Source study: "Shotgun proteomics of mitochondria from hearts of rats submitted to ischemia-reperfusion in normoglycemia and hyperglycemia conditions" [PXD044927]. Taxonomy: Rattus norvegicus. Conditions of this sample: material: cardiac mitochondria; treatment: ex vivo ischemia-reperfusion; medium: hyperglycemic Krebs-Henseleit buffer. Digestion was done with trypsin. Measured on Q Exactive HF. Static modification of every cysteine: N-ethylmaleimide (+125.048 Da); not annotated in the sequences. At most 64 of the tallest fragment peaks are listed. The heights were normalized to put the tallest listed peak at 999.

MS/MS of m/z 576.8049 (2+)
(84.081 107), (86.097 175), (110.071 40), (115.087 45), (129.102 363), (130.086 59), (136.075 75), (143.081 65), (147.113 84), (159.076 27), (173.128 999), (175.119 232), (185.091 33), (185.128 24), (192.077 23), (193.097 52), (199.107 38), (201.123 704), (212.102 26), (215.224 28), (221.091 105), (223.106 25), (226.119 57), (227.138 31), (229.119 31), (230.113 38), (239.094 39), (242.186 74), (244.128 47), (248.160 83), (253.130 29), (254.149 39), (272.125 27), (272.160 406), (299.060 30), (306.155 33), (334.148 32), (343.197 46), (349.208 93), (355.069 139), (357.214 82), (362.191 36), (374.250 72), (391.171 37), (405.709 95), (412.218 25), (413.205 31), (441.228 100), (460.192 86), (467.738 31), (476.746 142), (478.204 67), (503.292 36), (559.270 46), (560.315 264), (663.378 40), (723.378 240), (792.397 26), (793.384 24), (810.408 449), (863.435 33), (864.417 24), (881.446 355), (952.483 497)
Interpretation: SLAASYGEAKR
P(correct): 0.99
Competing matches: nothing close
Mods: none; Precursor mass error: +1.5 ppm; Share of listed intensity explained: 75%; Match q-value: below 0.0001; From protein: Myomesin 2 (Myom2, A0A8I6AC90); Position in protein: 150-160; Taxon: Rattus norvegicus; Residues whose order the peaks leave open: S1-L2, A9-K10
Explained peaks: 84.081 is imm K-17; 86.097 is imm L/I; 115.087 is internal AA-28; 136.075 is imm Y; 143.081 is internal AA; 159.076 is internal AS; 173.128 is a2; 175.119 is y1; 185.128 is internal LA; 193.097 is internal YG-28; 201.123 is b2; 212.102 is internal AAS-18; 221.091 is internal YG; 230.113 is internal AAS; 254.149 is b3-18; 272.160 is b3; 343.197 is b4; 362.191 is y6^2+; 374.250 is y3; 405.709 is y7^2+; 412.218 is b5-18; 441.228 is y8^2+; 467.738 is y9-18^2+; 476.746 is y9^2+; 503.292 is y4; 560.315 is y5; 723.378 is y6; 792.397 is y7-18; 793.384 is y7-17; 810.408 is y7; 863.435 is y8-18; 864.417 is y8-17; 881.446 is y8; 952.483 is y9